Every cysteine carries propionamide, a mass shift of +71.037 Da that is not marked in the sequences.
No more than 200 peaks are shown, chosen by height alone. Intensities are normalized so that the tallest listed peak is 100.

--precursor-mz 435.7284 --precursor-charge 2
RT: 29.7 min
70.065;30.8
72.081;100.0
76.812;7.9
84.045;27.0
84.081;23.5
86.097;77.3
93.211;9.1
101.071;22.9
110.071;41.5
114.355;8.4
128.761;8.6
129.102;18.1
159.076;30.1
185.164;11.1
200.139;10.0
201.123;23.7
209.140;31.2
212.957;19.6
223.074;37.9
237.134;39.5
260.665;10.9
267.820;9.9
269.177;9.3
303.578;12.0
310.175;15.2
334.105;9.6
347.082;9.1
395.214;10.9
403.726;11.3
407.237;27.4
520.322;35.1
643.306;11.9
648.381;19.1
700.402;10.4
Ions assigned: 72.081: immonium V | 86.097: immonium L/I | 110.071: immonium H | 237.134: b2 | 223.074: y2 | 520.322: b5 | 209.140: a2 | 159.076: y2-CH4SO | 407.237: b4 | 84.045: immonium Q-NH3 | 101.071: immonium Q | 648.381: b6 | 403.726: prec-CH4SO++ | 260.665: b5++ | 334.105: y3-NH3
First choice: HVIGLQM[Oxidation]G
ID confidence: 0.95
Modifications: oxidation on M7
Chemical formula: C37H63N11O11S
Monoisotopic mass: 869.4429 Da
Error: -0.8 ppm
Matched intensity: 67%
Bonds covered: 4 of 7
Protein: Transgelin (TAGLN, Q9TS87)
Measured neutral mass: 869.442 Da
Peptide ends: one end was not made by the enzyme
Residues the ladder does not order: H1-V2, I3-G4, M7-G8

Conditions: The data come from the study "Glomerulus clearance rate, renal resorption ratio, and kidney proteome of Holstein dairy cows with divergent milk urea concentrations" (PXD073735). The biological source of the sample is Bos taurus. The sample was digested using trypsin. The mass spectrometer was Q Exactive HF.